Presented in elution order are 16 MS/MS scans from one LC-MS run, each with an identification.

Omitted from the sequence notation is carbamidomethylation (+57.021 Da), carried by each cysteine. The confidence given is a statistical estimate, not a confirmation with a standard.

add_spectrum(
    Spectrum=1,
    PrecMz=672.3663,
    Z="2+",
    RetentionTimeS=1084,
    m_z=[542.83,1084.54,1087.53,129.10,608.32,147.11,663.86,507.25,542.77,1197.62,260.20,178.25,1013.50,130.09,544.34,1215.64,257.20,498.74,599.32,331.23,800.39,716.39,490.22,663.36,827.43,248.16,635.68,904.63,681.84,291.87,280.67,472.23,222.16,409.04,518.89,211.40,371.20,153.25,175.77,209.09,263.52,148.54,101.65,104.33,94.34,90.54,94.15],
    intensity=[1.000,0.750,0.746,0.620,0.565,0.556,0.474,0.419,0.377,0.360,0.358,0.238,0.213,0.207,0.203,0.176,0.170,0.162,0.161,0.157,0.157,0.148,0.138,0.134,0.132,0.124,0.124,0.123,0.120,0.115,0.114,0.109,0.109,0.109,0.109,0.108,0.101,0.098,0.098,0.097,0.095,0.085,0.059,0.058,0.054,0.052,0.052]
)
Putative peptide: KKNEQGDAAAAIK
Probability correct: 0.99
Intensity explained: 67%
Bonds covered: 7 of 12
Identified fragments:
147.11 y1 +K
260.20 y2 +I
331.23 y3 +A
544.34 y6 +AAA
716.39 y8 +GD
1087.53 y11 +NEQ
1215.64 y12 +K
608.32 y12 2+
257.20 b2 +KK
800.39 b7
1013.50 b10 +AAA
507.25 b10 2+
1084.54 b11 +A
542.77 b11 2+
1197.62 b12 +I
599.32 b12 2+
129.10 y1-H2O
130.09 y1-NH3
827.43 y9-NH3
498.74 b10-NH3 2+
663.36 p-H2O 2+
663.86 p-NH3 2+

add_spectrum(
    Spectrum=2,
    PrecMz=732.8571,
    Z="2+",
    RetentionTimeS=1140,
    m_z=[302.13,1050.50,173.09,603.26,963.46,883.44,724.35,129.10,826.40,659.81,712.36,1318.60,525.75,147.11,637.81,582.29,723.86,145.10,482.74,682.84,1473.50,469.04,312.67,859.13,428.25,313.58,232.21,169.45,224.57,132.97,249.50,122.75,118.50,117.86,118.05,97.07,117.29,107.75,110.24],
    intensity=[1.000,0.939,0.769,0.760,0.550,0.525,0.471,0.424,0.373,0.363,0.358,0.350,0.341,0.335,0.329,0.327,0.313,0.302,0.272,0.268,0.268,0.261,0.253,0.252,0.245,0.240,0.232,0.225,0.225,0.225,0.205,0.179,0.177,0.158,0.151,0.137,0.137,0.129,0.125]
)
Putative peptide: TAEISHNHEEGIK
Probability correct: 0.99
Intensity explained: 65%
Bonds covered: 8 of 12
Identified fragments:
147.11 y1 +K
712.36 y6
826.40 y7 +N
963.46 y8 +H
1050.50 y9 +S
525.75 y9 2+
582.29 y10 2+ +I
173.09 b2 +TA
302.13 b3 +E
603.26 b11 2+
1318.60 b12 +I
659.81 b12 2+
129.10 y1-H2O
428.25 y4-H2O
637.81 y11-H2O 2+
145.10 a2
723.86 p-H2O 2+
724.35 p-NH3 2+

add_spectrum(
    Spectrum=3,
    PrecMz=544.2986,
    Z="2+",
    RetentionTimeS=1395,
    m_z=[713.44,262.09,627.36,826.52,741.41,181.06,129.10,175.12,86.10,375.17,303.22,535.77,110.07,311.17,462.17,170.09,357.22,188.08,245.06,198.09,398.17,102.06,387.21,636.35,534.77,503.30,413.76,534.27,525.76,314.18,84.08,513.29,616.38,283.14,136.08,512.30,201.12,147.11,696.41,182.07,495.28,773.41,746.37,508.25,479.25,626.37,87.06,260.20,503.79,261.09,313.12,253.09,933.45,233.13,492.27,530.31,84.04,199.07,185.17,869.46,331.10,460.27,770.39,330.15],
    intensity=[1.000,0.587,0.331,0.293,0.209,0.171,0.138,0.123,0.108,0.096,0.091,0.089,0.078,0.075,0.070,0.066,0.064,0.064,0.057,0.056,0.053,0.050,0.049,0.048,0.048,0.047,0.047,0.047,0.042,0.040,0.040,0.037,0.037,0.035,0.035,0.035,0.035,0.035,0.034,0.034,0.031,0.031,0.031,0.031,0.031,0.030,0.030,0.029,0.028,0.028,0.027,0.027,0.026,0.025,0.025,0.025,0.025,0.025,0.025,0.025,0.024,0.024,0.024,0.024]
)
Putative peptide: NM[+15.9949]LPLAEKR
Probability correct: 0.99
Intensity explained: 55%
Bonds covered: 6 of 8
Identified fragments:
175.12 y1 +R
303.22 y2 +K
503.30 y4 +AE
616.38 y5 +L
713.44 y6 +P
357.22 y6 2+
826.52 y7 +L
413.76 y7 2+
262.09 b2 +NM[+15.9949]
375.17 b3 +L
696.41 y6-NH3
198.09 b2-CH4SO
245.06 b2-NH3
311.17 b3-CH4SO
87.06 a1
84.04 immonium E-H2O
84.08 immonium K-NH3
86.10 immonium L/I
102.06 immonium E

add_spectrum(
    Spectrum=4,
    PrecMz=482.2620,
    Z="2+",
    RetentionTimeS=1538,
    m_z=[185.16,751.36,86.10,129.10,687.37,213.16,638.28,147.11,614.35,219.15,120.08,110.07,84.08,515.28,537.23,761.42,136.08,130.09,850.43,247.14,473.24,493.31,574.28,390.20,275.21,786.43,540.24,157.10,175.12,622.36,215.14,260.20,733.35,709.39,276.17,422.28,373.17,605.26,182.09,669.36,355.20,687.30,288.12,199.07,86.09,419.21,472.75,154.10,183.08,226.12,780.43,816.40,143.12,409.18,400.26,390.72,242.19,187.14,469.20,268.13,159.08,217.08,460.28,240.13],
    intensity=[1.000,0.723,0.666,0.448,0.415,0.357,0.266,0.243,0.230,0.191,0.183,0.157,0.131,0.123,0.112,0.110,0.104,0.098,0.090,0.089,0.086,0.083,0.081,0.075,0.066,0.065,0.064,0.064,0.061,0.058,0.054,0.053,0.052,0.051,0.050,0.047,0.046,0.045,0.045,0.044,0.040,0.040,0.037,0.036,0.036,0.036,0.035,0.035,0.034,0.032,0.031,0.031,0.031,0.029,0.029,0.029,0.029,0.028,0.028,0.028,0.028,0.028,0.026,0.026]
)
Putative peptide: LVLTM[+15.9949]NEK
Probability correct: 0.99
Intensity explained: 66%
Bonds covered: 6 of 7
Identified fragments:
147.11 y1 +K
390.20 y3 +NE
537.23 y4 +M[+15.9949]
638.28 y5 +T
751.36 y6 +L
850.43 y7 +V
213.16 b2 +LV
129.10 y1-H2O
130.09 y1-NH3
373.17 y3-NH3
473.24 y4-CH4SO
574.28 y5-CH4SO
687.37 y6-CH4SO
733.35 y6-H2O
786.43 y7-CH4SO
185.16 a2
187.14 internal LT-CO
215.14 internal LT
84.08 immonium K-NH3
86.10 immonium L/I

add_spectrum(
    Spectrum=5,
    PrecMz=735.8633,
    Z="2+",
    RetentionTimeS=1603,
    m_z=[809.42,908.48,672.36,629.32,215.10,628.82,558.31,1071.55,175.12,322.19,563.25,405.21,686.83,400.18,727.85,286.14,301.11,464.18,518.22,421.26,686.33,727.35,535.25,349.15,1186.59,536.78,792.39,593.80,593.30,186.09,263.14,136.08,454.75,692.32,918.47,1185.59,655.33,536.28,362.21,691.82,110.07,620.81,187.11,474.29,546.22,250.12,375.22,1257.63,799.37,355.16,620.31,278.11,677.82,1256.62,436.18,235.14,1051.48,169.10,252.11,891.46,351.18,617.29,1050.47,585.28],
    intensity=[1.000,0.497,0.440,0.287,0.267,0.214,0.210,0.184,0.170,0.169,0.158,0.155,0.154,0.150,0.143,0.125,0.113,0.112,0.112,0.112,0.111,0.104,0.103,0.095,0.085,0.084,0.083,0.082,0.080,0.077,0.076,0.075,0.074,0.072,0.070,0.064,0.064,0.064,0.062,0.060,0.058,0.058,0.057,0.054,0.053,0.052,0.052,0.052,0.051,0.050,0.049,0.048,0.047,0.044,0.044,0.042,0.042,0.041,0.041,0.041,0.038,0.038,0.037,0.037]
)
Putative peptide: VDANYVHNHVFR
Probability correct: 0.99
Intensity explained: 91%
Bonds covered: 11 of 11
Identified fragments:
175.12 y1 +R
322.19 y2 +F
421.26 y3 +V
558.31 y4 +H
672.36 y5 +N
809.42 y6 +H
405.21 y6 2+
908.48 y7 +V
454.75 y7 2+
1071.55 y8 +Y
536.28 y8 2+
1185.59 y9 +N
593.30 y9 2+
1256.62 y10 +A
628.82 y10 2+
686.33 y11 2+ +D
215.10 b2 +VD
286.14 b3 +A
400.18 b4 +N
563.25 b5 +Y
799.37 b7 +VH
1050.47 b9 +NH
655.33 y5-NH3
792.39 y6-NH3
891.46 y7-NH3
620.31 y10-NH3 2+
677.82 y11-NH3 2+
546.22 b5-NH3
187.11 a2
535.25 a5
727.35 p-NH3 2+
186.09 internal AN
235.14 internal YV-CO
250.12 internal NY-CO
252.11 internal HN
263.14 internal YV
278.11 internal NY
301.11 internal DAN
349.15 internal ANY
351.18 internal VHN
464.18 internal DANY
110.07 immonium H
136.08 immonium Y
536.78 y8 2+ 13C
593.80 y9 2+ 13C
620.81 y10-NH3 2+ 13C
629.32 y10 2+ 13C
686.83 y11 2+ 13C
727.85 p-NH3 2+ 13C
1051.48 b9 13C
1186.59 y9 13C
1257.63 y10 13C

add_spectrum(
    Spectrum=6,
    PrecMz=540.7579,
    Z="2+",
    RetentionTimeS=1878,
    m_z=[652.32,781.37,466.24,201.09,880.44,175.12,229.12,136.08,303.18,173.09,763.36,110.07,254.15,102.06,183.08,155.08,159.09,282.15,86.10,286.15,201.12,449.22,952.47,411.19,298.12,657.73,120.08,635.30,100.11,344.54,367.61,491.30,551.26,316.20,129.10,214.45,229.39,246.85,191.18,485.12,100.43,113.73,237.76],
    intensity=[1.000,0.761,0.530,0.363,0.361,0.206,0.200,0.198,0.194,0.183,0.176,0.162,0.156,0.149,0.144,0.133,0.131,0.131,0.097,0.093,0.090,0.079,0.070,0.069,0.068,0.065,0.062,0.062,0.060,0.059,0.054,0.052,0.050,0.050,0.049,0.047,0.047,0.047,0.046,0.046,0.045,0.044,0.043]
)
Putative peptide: EAVEWYQR
Probability correct: 0.99
Intensity explained: 77%
Bonds covered: 6 of 7
Identified fragments:
175.12 y1 +R
303.18 y2 +Q
466.24 y3 +Y
652.32 y4 +W
781.37 y5 +E
880.44 y6 +V
201.09 b2 +EA
286.15 y2-NH3
449.22 y3-NH3
635.30 y4-NH3
763.36 y5-H2O
183.08 b2-H2O
282.15 b3-H2O
411.19 b4-H2O
102.06 a1
173.09 a2
201.12 internal VE-CO
229.12 internal VE
136.08 immonium Y
159.09 immonium W

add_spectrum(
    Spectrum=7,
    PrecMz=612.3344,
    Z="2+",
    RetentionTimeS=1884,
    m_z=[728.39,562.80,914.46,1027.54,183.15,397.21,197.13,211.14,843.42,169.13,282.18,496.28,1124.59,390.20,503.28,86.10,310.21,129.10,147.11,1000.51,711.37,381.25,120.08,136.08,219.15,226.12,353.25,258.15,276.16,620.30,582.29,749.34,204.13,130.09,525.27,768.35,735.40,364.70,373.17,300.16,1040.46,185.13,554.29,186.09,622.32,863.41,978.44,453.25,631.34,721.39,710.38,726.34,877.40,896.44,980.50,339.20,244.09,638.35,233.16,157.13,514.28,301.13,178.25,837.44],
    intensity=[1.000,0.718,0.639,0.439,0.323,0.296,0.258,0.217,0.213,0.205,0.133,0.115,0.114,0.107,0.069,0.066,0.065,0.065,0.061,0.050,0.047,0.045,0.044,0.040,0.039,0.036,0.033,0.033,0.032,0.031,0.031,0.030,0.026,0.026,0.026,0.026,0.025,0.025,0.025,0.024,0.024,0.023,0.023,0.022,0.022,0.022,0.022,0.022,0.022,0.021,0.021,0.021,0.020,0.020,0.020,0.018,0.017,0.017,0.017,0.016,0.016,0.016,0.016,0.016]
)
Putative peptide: VPLADPQLNEK
Probability correct: 0.99
Intensity explained: 91%
Bonds covered: 10 of 10
Identified fragments:
147.11 y1 +K
276.16 y2 +E
390.20 y3 +N
503.28 y4 +L
631.34 y5 +Q
728.39 y6 +P
364.70 y6 2+
843.42 y7 +D
914.46 y8 +A
1027.54 y9 +L
514.28 y9 2+
1124.59 y10 +P
562.80 y10 2+
197.13 b2 +VP
310.21 b3 +L
381.25 b4 +A
496.28 b5 +D
721.39 b7 +PQ
129.10 y1-H2O
130.09 y1-NH3
258.15 y2-H2O
373.17 y3-NH3
710.38 y6-H2O
711.37 y6-NH3
896.44 y8-H2O
554.29 y10-NH3 2+
169.13 a2
353.25 a4
157.13 internal LA-CO
183.15 internal PL-CO
185.13 internal LA
211.14 internal PL
226.12 internal PQ
244.09 internal NE
282.18 internal PLA
300.16 internal LAD
339.20 internal PQL
397.21 internal PLAD
453.25 internal PQLN
582.29 internal PQLNE
622.32 internal PLADPQ
86.10 immonium L/I
Likely co-fragmented peptide: ANYQEWQMR, 2+, precursor 613.27. Ions: b2 186.09, y4 620.30, y5 749.34, y6 877.40, y7 1040.46

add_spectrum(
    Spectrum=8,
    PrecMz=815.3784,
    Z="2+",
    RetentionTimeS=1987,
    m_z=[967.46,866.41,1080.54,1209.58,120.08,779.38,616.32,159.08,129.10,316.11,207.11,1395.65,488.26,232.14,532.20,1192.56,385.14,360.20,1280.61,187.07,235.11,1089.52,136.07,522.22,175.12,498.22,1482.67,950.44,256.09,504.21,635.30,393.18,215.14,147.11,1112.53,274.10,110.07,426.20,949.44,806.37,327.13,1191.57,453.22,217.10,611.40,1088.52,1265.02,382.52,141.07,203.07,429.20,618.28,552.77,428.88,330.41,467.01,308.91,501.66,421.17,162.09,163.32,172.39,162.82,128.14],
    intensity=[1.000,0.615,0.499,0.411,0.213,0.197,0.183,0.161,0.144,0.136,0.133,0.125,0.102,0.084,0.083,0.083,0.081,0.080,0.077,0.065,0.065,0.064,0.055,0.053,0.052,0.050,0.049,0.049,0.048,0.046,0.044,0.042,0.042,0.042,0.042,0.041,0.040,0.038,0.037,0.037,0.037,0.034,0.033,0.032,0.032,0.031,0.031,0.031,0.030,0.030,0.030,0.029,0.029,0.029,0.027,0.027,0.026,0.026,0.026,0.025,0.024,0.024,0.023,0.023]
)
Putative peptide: FSDAELTSYQQQGR
Probability correct: 0.99
Intensity explained: 81%
Bonds covered: 13 of 13
Identified fragments:
175.12 y1 +R
232.14 y2 +G
360.20 y3 +Q
488.26 y4 +Q
616.32 y5 +Q
779.38 y6 +Y
866.41 y7 +S
967.46 y8 +T
1080.54 y9 +L
1209.58 y10 +E
1280.61 y11 +A
1395.65 y12 +D
1482.67 y13 +S
235.11 b2 +FS
421.17 b4 +DA
949.44 y8-H2O
950.44 y8-NH3
1191.57 y10-H2O
1192.56 y10-NH3
217.10 b2-H2O
532.20 b5-H2O
207.11 a2
393.18 a4
806.37 p-H2O 2+
159.08 internal DA-CO
187.07 internal DA
203.07 internal SD
215.14 internal LT
256.09 internal SDA-H2O
274.10 internal SDA
316.11 internal DAE
429.20 internal DAEL
120.08 immonium F
136.07 immonium Y

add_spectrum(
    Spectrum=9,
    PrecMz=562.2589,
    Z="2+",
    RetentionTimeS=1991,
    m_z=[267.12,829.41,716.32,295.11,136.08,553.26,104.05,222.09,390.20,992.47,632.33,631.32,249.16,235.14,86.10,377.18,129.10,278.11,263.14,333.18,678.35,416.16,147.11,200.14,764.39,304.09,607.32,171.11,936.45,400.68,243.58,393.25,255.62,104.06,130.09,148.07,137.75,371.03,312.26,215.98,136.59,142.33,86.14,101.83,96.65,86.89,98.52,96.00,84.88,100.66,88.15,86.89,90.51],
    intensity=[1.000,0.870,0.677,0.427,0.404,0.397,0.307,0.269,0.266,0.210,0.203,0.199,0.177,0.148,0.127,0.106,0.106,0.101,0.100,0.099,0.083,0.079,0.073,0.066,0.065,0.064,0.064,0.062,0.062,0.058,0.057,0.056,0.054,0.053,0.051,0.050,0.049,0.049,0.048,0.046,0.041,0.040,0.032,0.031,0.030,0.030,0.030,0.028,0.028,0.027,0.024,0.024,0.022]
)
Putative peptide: MYIYYGGEK
Probability correct: 0.99
Intensity explained: 66%
Bonds covered: 7 of 8
Identified fragments:
147.11 y1 +K
333.18 y3 +GE
390.20 y4 +G
553.26 y5 +Y
716.32 y6 +Y
829.41 y7 +I
992.47 y8 +Y
295.11 b2 +MY
129.10 y1-H2O
130.09 y1-NH3
267.12 a2
278.11 internal YGG
86.10 immonium L/I
104.05 immonium M
136.08 immonium Y

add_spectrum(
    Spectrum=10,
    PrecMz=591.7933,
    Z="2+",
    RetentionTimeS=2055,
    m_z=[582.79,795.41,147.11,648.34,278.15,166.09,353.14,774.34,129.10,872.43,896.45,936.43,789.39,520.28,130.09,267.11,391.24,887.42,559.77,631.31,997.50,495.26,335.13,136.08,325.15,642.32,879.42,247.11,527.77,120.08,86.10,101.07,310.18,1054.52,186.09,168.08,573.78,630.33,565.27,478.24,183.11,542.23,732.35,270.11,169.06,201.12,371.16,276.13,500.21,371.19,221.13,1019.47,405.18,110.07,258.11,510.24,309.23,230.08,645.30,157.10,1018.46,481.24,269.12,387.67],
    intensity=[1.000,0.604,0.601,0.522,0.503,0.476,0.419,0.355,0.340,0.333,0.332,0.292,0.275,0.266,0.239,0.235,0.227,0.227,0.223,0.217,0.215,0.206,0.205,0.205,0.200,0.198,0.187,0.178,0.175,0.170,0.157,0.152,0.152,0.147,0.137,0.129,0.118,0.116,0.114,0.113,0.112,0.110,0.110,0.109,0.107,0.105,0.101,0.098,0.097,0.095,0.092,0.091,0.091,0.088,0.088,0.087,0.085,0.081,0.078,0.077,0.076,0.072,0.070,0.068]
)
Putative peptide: QGTTFQEIMK
Probability correct: 0.99
Intensity explained: 58%
Bonds covered: 9 of 9
Identified fragments:
147.11 y1 +K
278.15 y2 +M
391.24 y3 +I
520.28 y4 +E
648.34 y5 +Q
795.41 y6 +F
896.45 y7 +T
997.50 y8 +T
1054.52 y9 +G
186.09 b2 +QG
129.10 y1-H2O
130.09 y1-NH3
630.33 y5-H2O
631.31 y5-NH3
168.08 b2-H2O
169.06 b2-NH3
269.12 b3-H2O
270.11 b3-NH3
371.16 b4-NH3
645.30 b6-H2O
774.34 b7-H2O
887.42 b8-H2O
1018.46 b9-H2O
101.07 a1
582.79 p-H2O 2+
258.11 internal QE
276.13 internal FQ
371.19 internal QEI
405.18 internal FQE
86.10 immonium L/I
120.08 immonium F
1019.47 b9-H2O 13C
Likely co-fragmented peptide: VM[+15.9949]M[+15.9949]FFGQYK, 2+, precursor 591.77. Ions: b2 247.11, y2 310.18, y4 495.26, y5 642.32, y6 789.39, y7 936.43

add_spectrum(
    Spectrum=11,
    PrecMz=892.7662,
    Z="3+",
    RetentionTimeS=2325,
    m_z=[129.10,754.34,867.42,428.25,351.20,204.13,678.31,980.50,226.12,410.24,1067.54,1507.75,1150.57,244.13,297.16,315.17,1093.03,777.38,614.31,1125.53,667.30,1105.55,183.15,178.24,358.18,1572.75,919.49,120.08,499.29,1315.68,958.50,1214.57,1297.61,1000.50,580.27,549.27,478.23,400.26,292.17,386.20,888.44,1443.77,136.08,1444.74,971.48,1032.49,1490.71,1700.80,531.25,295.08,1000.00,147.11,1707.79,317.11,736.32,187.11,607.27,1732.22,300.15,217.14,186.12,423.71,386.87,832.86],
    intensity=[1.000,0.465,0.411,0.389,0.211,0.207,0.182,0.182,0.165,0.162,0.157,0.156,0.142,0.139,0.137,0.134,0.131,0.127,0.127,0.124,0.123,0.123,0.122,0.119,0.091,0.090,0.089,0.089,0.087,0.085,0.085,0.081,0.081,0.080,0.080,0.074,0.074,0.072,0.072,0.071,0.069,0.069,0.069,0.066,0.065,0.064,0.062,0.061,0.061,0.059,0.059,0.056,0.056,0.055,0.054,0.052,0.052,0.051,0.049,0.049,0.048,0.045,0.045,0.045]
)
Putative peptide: ADKIADYKAEPIM[+15.9949]M[+15.9949]SLLSSNDFGK
Probability correct: 0.99
Intensity explained: 73%
Bonds covered: 18 of 23
Identified fragments:
147.11 y1 +K
204.13 y2 +G
351.20 y3 +F
580.27 y5 +ND
667.30 y6 +S
754.34 y7 +S
867.42 y8 +L
980.50 y9 +L
1067.54 y10 +S
1214.57 y11 +M[+15.9949]
1700.80 y15
315.17 b3 +ADK
428.25 b4 +I
499.29 b5 +A
614.31 b6 +D
777.38 b7 +Y
1105.55 b10 +KAE
1315.68 b12 +PI
129.10 y1-H2O
186.12 y2-H2O
187.11 y2-NH3
736.32 y7-H2O
1150.57 y11-CH4SO
1297.61 y12-CH4SO
1507.75 y14-CH4SO
297.16 b3-H2O
410.24 b4-H2O
958.50 b9-H2O
400.26 a4
244.13 internal DK
292.17 internal YK
295.08 internal M[+15.9949]M[+15.9949]
300.15 internal IAD
317.11 internal SND
358.18 internal PIM[+15.9949]
478.23 internal ADYK
120.08 immonium F
136.08 immonium Y

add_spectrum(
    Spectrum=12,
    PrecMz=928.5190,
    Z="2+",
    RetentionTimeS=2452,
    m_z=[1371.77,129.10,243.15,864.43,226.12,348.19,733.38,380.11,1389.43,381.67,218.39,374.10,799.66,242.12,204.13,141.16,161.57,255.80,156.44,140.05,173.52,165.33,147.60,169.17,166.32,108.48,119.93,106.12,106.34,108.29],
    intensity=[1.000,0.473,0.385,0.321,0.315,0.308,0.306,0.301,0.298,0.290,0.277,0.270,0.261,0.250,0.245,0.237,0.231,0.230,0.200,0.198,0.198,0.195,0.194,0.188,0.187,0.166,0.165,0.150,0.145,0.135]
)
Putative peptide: LENKPAIILMSGLQGSGK
Probability correct: 0.90
Intensity explained: 33%
Bonds covered: 5 of 17
Identified fragments:
204.13 y2 +GK
348.19 y4 +GS
733.38 y8
864.43 y9 +M
1371.77 y14
129.10 y1-H2O

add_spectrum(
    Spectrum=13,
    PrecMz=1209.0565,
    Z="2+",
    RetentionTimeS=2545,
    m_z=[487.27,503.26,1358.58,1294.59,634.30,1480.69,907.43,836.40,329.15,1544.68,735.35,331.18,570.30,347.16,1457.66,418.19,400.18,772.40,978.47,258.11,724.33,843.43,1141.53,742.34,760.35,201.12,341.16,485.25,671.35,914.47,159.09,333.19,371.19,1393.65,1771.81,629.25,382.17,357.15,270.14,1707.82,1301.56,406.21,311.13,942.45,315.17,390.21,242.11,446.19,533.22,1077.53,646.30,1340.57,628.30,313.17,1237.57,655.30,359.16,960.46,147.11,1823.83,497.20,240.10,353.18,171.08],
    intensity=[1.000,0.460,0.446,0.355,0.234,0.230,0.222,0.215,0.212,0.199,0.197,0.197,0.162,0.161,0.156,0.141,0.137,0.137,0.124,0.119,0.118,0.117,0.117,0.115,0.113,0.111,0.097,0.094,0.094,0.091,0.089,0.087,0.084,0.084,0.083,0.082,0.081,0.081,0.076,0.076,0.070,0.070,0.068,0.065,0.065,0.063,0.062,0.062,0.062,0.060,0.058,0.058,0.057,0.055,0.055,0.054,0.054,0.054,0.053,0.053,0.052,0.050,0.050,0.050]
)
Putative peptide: ISSTAADGGLSVGCYAATTM[+15.9949]PGWK
Probability correct: 0.98
Intensity explained: 73%
Bonds covered: 17 of 23
Identified fragments:
147.11 y1 +K
333.19 y2 +W
390.21 y3 +G
487.27 y4 +P
634.30 y5 +M[+15.9949]
735.35 y6 +T
836.40 y7 +T
907.43 y8 +A
978.47 y9 +A
1141.53 y10 +Y
1301.56 y11 +C
1358.58 y12 +G
1457.66 y13 +V
1544.68 y14 +S
1771.81 y17 +GGL
201.12 b2 +IS
646.30 b7
760.35 b9 +GG
960.46 b11 +LS
570.30 y5-CH4SO
671.35 y6-CH4SO
772.40 y7-CH4SO
843.43 y8-CH4SO
914.47 y9-CH4SO
1077.53 y10-CH4SO
1237.57 y11-CH4SO
1294.59 y12-CH4SO
1340.57 y12-H2O
1393.65 y13-CH4SO
1480.69 y14-CH4SO
1707.82 y17-CH4SO
270.14 b3-H2O
371.19 b4-H2O
628.30 b7-H2O
742.34 b9-H2O
942.45 b11-H2O
258.11 internal AAD
315.17 internal GGLS
341.16 internal PGW
347.16 internal SSTA
359.16 internal TAAD
159.09 immonium W

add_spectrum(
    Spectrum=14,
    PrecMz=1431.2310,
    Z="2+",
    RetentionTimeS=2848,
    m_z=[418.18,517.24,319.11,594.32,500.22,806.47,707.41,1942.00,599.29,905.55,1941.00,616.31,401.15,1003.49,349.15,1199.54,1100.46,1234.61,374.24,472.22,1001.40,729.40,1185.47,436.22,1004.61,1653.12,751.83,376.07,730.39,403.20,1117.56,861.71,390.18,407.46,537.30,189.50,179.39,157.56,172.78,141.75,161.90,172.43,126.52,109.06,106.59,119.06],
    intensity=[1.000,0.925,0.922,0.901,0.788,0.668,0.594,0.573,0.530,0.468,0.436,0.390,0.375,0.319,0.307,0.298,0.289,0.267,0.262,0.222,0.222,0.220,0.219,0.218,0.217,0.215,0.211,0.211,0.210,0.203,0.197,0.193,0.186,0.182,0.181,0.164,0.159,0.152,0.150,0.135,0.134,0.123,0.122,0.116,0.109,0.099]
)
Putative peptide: NGM[+15.9949]VVVLQPDGAQQM[+15.9949]QEVVVIGYGAVK
Probability correct: 0.90
Intensity explained: 67%
Bonds covered: 12 of 26
Identified fragments:
374.24 y4
537.30 y5 +Y
594.32 y6 +G
707.41 y7 +I
806.47 y8 +V
905.55 y9 +V
1004.61 y10 +V
319.11 b3 +NGM[+15.9949]
418.18 b4 +V
517.24 b5 +V
616.31 b6 +V
729.40 b7 +L
1941.00 y19-CH4SO
401.15 b4-NH3
500.22 b5-NH3
599.29 b6-NH3
390.18 a4
349.15 internal GYGA
403.20 internal GM[+15.9949]VV
1942.00 y19-CH4SO 13C

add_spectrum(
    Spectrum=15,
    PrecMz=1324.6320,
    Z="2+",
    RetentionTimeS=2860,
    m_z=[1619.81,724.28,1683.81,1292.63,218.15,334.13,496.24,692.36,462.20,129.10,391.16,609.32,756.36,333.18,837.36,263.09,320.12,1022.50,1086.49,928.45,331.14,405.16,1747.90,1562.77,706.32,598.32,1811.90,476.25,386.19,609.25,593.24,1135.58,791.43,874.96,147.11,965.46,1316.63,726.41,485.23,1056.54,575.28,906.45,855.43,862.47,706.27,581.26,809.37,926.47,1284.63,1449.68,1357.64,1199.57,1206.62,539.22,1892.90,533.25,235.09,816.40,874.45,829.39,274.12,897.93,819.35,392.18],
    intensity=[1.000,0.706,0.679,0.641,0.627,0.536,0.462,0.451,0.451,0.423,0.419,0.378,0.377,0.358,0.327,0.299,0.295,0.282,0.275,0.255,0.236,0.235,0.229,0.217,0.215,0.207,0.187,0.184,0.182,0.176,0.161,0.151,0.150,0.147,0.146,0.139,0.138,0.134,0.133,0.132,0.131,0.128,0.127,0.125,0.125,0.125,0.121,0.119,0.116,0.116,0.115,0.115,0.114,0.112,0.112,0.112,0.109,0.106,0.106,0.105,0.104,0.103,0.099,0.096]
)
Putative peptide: MMAAGFDIKPTQSAICAVM[+15.9949]LYDAK
Probability correct: 0.99
Intensity explained: 84%
Bonds covered: 18 of 23
Identified fragments:
147.11 y1 +K
218.15 y2 +A
333.18 y3 +D
496.24 y4 +Y
609.32 y5 +L
756.36 y6 +M[+15.9949]
855.43 y7 +V
926.47 y8 +A
1086.49 y9 +C
1199.57 y10 +I
1357.64 y12 +SA
1683.81 y15 +PTQ
1811.90 y16 +K
906.45 y16 2+
263.09 b2 +MM
334.13 b3 +A
405.16 b4 +A
609.25 b6 +GF
724.28 b7 +D
837.36 b8 +I
965.46 b9 +K
1449.68 b14
1562.77 b15 +I
1892.90 b18 +CAV
129.10 y1-H2O
692.36 y6-CH4SO
791.43 y7-CH4SO
862.47 y8-CH4SO
1022.50 y9-CH4SO
1135.58 y10-CH4SO
1206.62 y11-CH4SO
1619.81 y15-CH4SO
1747.90 y16-CH4SO
874.45 y16-CH4SO 2+
897.93 y16-NH3 2+
706.27 b7-H2O
819.35 b8-H2O
235.09 a2
581.26 a6
809.37 a8
1292.63 p-CH4SO 2+
274.12 internal IC
320.12 internal GFD
331.14 internal CAV
391.16 internal AGFD
392.18 internal LYD
485.23 internal PTQSA
539.22 internal M[+15.9949]LYD
598.32 internal PTQSAI
874.96 y16-CH4SO 2+ 13C

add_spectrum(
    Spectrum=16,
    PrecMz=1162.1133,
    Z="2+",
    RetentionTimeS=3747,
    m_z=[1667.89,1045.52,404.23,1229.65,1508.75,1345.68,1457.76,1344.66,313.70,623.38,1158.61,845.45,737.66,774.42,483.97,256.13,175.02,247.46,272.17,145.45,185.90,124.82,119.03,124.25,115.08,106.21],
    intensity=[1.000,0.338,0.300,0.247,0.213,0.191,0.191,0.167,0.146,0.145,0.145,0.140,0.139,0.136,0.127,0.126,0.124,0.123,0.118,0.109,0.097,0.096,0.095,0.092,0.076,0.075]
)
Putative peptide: IDLEGQPIIDAIAENVIDTQR
Probability correct: 0.90
Intensity explained: 56%
Bonds covered: 8 of 20
Identified fragments:
404.23 y3 +TQR
845.45 y7
1045.52 y9 +AE
1158.61 y10 +I
1229.65 y11 +A
1344.66 y12 +D
1457.76 y13 +I
1667.89 y15 +PI
623.38 internal PIIDAI

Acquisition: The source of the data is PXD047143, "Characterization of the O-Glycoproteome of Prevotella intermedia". The sample under study is from Prevotella intermedia ATCC 25611 = DSM 20706. Sample conditions: strain: ATCC 25611. Enzyme used for proteolysis: trypsin. The spectra were recorded on Orbitrap Fusion Lumos.